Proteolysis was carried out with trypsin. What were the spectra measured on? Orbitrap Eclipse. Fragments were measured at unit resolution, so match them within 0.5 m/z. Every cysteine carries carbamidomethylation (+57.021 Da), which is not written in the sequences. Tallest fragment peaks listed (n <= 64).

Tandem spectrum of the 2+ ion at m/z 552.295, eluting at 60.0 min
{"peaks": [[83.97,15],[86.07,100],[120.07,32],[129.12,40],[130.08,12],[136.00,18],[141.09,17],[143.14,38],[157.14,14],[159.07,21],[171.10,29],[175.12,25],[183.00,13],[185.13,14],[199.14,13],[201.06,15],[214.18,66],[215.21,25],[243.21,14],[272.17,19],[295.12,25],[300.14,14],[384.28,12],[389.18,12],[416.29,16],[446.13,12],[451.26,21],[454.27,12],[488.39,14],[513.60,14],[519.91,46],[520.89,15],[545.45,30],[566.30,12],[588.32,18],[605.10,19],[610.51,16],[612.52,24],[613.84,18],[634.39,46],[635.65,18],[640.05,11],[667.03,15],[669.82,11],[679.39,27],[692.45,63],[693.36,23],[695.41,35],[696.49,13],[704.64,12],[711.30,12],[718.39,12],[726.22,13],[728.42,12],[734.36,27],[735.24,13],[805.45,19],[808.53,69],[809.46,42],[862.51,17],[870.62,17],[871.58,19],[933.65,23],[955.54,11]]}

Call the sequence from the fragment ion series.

Charge 2+ and m/z 552.295 put the neutral mass of the precursor at 1102.575 Da.

Starting from water plus a proton (19.018), the y series reads from the C-terminus:
y1 175.12: +156.10 = R
y2 272.17: +97.05 = P
y4 416.29: +144.12 = tentatively G + S, order unknown
y5 545.45: +129.16 = E
y6 692.45: +147.00 = F
y7 805.45: +113.00 = L/I
y8 862.51: +57.06 = G
y9 933.65: +71.14 = A
Beyond the last y ion, up to the whole peptide (MH+): 169.93 = tentatively A + V, or G + L/I, order unknown

Partial sequence: <gap 169.93>AGLFE<gap 144.12>PR. Mass does not tell L from I, so L stands for either.

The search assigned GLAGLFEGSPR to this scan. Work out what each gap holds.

GL weighs 170.106, for the gap of 169.93.
GS weighs 144.053, for the gap of 144.12.
Whole peptide: calculated 1102.577 Da, measured 1102.575.

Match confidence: firm
Fragment assignments:
175.12: y1 +R
272.17: y2 +P
416.29: y4 +GS
545.45: y5 +E
692.45: y6 +F
805.45: y7 +L
862.51: y8 +G
933.65: y9 +A
171.10: b2 +GL
157.14: y1-H2O
143.14: a2
214.18: a3
86.07: immonium L/I
120.07: immonium F
693.36: y6 M+1